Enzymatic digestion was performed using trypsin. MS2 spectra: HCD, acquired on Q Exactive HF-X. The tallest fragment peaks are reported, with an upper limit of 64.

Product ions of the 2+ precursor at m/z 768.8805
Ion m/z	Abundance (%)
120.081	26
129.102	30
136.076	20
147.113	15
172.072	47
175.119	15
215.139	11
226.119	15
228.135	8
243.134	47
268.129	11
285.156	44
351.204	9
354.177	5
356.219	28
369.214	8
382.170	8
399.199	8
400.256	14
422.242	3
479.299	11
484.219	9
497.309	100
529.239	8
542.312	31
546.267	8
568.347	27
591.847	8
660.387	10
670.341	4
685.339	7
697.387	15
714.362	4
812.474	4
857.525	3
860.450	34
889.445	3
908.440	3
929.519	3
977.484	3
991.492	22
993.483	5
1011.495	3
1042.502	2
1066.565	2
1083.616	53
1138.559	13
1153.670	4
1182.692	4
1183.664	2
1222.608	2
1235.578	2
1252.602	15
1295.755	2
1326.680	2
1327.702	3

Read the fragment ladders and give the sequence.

Precursor: m/z 768.8805; charge: 2+; neutral mass: 1535.746 Da.

y series, C-terminal residue first, counted from water plus a proton (19.018):
y1 147.113: +128.095 = K
y? 400.256: +253.143 = a gap (could be P + R, in either order)
y? 497.309: +97.053 = P
y? 568.347: +71.038 = A
y? 697.387: +129.040 = E
y? 860.450: +163.063 = Y
y? 991.492: +131.042 = M
y? 1138.559: +147.067 = F
y? 1252.602: +114.043 = N
Going from the last y ion to the whole peptide (MH+): 284.15 = a gap (could be Q + R, in either order)

b ions, from the N-terminus, starting at a proton (1.007):
b2 172.072: +171.065 = a gap (could be G + N, in either order)
b3 285.156: +113.084 = L/I
b4 399.199: +114.043 = N
b5 546.267: +147.068 = F

Combined: [171.065]LNFMYEAP[253.143]K. These steps give only the mass of each gap. Leu and Ile weigh the same, so both are written L.

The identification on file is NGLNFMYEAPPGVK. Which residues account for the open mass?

NG weighs 171.064, for the gap of 171.065.
PGV weighs 253.143, for the gap of 253.143.
Calculated mass 1535.744 Da; observed 1535.746 Da.

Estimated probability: 0.99
Ion assignments: 120.081 imm F, 129.102 y1-H2O, 136.076 imm Y, 147.113 y1, 172.072 b2, 228.135 internal-LN, 268.129 b3-NH3, 285.156 b3, 351.204 internal-PPGV, 382.170 b4-NH3, 399.199 b4, 400.256 y4, 497.309 y5, 529.239 b5-NH3, 546.267 b5, 568.347 y6, 697.387 y7, 860.450 y8, 991.492 y9, 1138.559 y10, 1235.578 y11-NH3, 1252.602 y11